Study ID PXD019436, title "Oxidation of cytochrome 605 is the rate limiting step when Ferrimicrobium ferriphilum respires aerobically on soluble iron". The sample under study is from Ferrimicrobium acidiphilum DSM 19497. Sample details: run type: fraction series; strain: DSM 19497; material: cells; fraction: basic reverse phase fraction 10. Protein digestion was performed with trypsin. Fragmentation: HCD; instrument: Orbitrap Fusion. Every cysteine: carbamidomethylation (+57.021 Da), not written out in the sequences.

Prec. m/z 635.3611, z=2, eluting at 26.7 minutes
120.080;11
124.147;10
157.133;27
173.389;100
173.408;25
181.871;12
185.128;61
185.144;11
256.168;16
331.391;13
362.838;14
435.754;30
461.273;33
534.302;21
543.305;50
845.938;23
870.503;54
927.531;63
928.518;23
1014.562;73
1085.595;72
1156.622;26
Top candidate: IAASGPQAILNSK
Certainty: 99%
Elemental formula: C55H96N16O18 | Error: -0.9 ppm | Share of listed intensity explained: 69% | Protein: Carnitinyl-CoA dehydratase (caiD, A0A0D8FTJ5) | Precursor neutral mass: 1268.708 Da
Matched peaks:
- a_2, 157.133
- b_2, 185.128
- b_3, 256.168
- y_8++, 435.754
- y_4, 461.273
- y_11-H2O++, 534.302
- y_11++, 543.305
- y_8, 870.503
- y_9, 927.531
- y_10, 1014.562
- y_11, 1085.595
- y_12, 1156.622